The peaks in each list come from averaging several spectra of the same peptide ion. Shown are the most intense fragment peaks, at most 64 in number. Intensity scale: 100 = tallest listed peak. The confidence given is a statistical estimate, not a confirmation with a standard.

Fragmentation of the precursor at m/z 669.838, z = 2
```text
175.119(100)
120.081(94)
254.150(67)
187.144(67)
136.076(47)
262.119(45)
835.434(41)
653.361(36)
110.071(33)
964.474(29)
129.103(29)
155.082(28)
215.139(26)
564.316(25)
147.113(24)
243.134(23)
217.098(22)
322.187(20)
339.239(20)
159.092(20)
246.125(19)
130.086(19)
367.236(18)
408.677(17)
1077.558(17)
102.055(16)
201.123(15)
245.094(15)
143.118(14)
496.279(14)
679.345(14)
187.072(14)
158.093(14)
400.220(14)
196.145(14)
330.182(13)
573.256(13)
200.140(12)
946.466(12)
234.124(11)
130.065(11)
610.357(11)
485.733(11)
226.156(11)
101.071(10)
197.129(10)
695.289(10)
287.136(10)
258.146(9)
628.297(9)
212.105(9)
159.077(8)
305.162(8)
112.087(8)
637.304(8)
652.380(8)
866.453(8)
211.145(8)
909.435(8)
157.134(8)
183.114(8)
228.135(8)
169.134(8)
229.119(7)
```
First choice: FNLEGVDLEFR, 0.99
Molecular formula: C61H91N15O19
Explained intensity: 36%
Backbone bonds with an ion: 7 of 10
Protein: ATP-dependent Clp protease ATP-binding subunit ClpX (clpX, P0A6H1)
Residues: 341-351
Taxon: Escherichia coli
Explained peaks:
m/z 102.055: imm. E
m/z 112.087: imm. R-NH3
m/z 120.081: imm. F
m/z 158.093: y(1)-NH3
m/z 175.119: y(1)
m/z 234.124: a(2)
m/z 245.094: b(2)-NH3
m/z 262.119: b(2)
m/z 305.162: y(2)-NH3
m/z 322.187: y(2)
m/z 564.316: y(4)
m/z 679.345: y(5)
m/z 835.434: y(7)
m/z 946.466: y(8)-H2O
m/z 964.474: y(8)
m/z 1077.558: y(9)

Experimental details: Species: Escherichia coli. The fragments were produced by HCD.